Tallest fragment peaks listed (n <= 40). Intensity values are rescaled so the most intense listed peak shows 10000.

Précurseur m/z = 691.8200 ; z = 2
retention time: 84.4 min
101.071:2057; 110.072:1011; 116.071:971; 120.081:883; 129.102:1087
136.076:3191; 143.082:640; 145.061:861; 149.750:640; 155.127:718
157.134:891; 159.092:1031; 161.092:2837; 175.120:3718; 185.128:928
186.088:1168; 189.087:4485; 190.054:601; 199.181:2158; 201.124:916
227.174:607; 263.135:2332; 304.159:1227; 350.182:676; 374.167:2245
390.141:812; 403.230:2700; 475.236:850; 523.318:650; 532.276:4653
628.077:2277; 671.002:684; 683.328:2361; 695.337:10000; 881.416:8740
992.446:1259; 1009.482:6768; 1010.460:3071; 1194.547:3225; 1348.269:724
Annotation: 175.120 -> y(1)+ | 304.159 -> y(2)+ | 403.230 -> y(3)+ | 532.276 -> y(4)+ | 695.337 -> y(5)+ | 881.416 -> y(6)+ | 1009.482 -> y(7)+ | 1194.547 -> y(9)+ | 189.087 -> b(2)+ | 374.167 -> b(4)+ | 992.446 -> y(7)-NH3+ | 161.092 -> a(2)+ | 145.061 -> internal SG | 186.088 -> internal GQ | 101.071 -> immonium Q | 136.076 -> immonium Y | 159.092 -> immonium W
Candidate peptides:
- TSGQQWYEVER (very strong, 99%)
Mods: none; Calculated monoisotopic mass: 1381.6262 Da; Share of listed intensity explained: 69%; Source protein: Copine-3 (CPNE3, O75131); Protein's organism: Homo sapiens; Precursor neutral mass: 1381.625 Da; Residues whose order the peaks leave open: T1-S2, G3-Q4

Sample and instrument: organism=Homo sapiens. The sample: material: formalin-fixed paraffin-embedded tumor tissue; clinical group: diffuse large B-cell lymphoma; mixed: patient tumor and super-SILAC cell line standard; extract: tryptic peptides, strong anion exchange fractionation. Ion dissociation was performed by HCD.